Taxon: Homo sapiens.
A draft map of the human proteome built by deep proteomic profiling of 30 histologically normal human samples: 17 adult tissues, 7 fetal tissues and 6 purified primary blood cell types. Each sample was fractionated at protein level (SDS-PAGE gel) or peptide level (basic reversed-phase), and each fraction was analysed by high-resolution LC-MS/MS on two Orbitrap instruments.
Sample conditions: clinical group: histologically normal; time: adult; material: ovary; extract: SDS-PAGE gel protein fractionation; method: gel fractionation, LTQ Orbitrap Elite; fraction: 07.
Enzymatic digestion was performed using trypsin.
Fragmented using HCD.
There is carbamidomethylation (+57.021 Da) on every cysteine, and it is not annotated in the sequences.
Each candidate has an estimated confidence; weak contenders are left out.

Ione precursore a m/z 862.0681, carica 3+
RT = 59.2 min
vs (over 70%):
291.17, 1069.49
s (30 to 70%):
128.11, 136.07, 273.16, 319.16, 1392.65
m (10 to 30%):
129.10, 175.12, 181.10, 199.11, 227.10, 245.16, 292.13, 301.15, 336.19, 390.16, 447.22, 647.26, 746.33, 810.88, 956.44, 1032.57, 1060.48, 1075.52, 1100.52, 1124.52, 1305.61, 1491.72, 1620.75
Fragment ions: 128.11 (a1); 129.10 (y1-H2O); 136.07 (imm(Y)); 199.11 (int. PE-CO); 227.10 (int. PE); 291.17 (y3); 292.13 (int. YQ); 301.15 (b2-H2O); 319.16 (b2); 390.16 (int. PEY); 447.22 (b3); 647.26 (int. PEYQE); 746.33 (int. PEYQEV); 810.88 (y14^2); 956.44 (y16^2); 1060.48 (y18-H2O^2); 1069.49 (y18^2); 1075.52 (y9); 1124.52 (y19-H2O^2); 1305.61 (y11); 1392.65 (y12); 1491.72 (y13); 1620.75 (y14)
Best candidate: (+42.01)-LYQPEYQEVSTEEQREEISGK
Match confidence: 90%
Molecular formula: C111H170N28O43; Precursor error: -5.9 ppm; Matched intensity: 84%; Cleavages seen: 9 of 20; Source protein: Hypoxia up-regulated protein 1 (HYOU1, Q9Y4L1); Protein's organism: Homo sapiens